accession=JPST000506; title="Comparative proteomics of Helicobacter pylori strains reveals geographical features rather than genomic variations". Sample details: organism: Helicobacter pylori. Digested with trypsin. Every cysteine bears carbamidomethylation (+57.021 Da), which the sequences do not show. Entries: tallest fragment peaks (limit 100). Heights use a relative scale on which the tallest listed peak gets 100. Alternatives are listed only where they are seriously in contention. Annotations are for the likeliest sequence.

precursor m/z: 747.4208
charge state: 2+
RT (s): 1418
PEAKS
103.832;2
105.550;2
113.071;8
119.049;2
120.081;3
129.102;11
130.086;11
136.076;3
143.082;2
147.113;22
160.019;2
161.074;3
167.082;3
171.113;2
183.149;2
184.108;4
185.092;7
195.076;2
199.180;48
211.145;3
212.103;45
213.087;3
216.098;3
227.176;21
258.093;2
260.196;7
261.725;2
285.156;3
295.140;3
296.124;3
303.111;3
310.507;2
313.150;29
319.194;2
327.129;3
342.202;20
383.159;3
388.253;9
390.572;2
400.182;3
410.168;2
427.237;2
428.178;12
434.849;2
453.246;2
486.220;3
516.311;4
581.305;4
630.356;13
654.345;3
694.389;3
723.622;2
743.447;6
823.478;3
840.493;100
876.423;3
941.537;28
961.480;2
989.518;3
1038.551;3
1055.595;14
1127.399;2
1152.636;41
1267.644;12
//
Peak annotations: 147.113 [y_1]; 260.196 [y_2]; 388.253 [y_4]; 516.311 [y_5]; 630.356 [y_6]; 743.447 [y_7]; 840.493 [y_8]; 941.537 [y_9]; 1055.595 [y_10]; 1152.636 [y_11]; 227.176 [b_2]; 342.202 [b_3]; 654.345 [b_6]; 129.102 [y_1-H2O]; 130.086 [y_1-NH3]; 823.478 [y_8-NH3]; 1038.551 [y_10-NH3]; 199.180 [a_2]; 183.149 [int. PL-CO]; 184.108 [int. PN-CO]; 185.092 [int. DP-CO]; 211.145 [int. PL]; 212.103 [int. PN]; 213.087 [int. DP]; 216.098 [int. NT]; 295.140 [int. PNT-H2O]; 313.150 [int. PNT]; 327.129 [int. DPN]; 428.178 [int. DPNT]; 453.246 [int. PLNQ]; 581.305 [int. PLNQGA]
Candidate sequences: {"ILDPNTPLNQGAIK": 0.99}
Mods: none | Calculated mass: 1492.8249 Da | Share of listed intensity explained: 84% | Backbone bonds with an ion: 11 of 13 | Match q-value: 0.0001 | Protein match: UvrABC system protein A (uvrA, P56474) | Species: Helicobacter pylori | Observed mass: 1492.827 Da | Order not fixed by the main ion series: G11-A12